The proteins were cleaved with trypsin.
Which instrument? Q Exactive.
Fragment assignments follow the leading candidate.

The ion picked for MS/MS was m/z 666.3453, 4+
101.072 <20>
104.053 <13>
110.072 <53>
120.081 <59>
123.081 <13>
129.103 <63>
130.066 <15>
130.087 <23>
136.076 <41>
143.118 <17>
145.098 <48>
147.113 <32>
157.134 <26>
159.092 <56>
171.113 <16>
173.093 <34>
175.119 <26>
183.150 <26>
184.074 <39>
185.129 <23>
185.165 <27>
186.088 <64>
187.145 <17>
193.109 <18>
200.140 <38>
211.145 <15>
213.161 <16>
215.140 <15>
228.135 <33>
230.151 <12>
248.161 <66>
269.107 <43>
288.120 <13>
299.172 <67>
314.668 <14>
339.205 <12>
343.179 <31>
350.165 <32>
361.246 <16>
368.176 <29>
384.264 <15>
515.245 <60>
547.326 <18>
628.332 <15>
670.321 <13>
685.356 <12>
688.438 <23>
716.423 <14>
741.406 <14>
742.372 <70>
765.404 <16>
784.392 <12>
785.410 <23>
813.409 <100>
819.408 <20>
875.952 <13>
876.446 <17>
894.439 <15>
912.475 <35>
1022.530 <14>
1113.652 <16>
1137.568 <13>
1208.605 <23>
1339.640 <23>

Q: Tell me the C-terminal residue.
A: K = lysine.

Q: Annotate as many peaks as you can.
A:
mz,ion
147.11,y1
248.16,y2
361.25,y3
547.33,y4
765.40,y6
894.44,y7
1022.53,y8
1137.57,y9
1208.61,y10
1339.64,y11
670.32,y11++
819.41,y14++
875.95,y15++
269.11,b2
368.18,b3
515.25,b4
628.33,b5
314.67,b5++
685.36,b6
343.18,b6++
742.37,b7
813.41,b8
912.48,b9
129.10,y1-H2O
130.09,y1-NH3
230.15,y2-H2O
350.17,b3-H2O
876.45,b17-NH3++
785.41,a8
143.12,int. LG-CO
157.13,int. LA-CO
171.11,int. LG
185.13,int. LA
185.17,int. VL-CO
186.09,int. AN
187.15,int. IT-CO
200.14,int. NI-CO
213.16,int. VL
215.14,int. IT
228.14,int. NI
299.17,int. LAN
104.05,M immonium
110.07,H immonium
120.08,F immonium
159.09,W immonium

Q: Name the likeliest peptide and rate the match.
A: HMVFLGGAVLANIMADKESMWITK
Certainty: 99%

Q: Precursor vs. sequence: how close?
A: A theoretical m/z of 666.3443 puts the error at +1.5 ppm.

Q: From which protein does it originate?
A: Actin-6 (arp2, Q1K5W6), residues 355 to 378.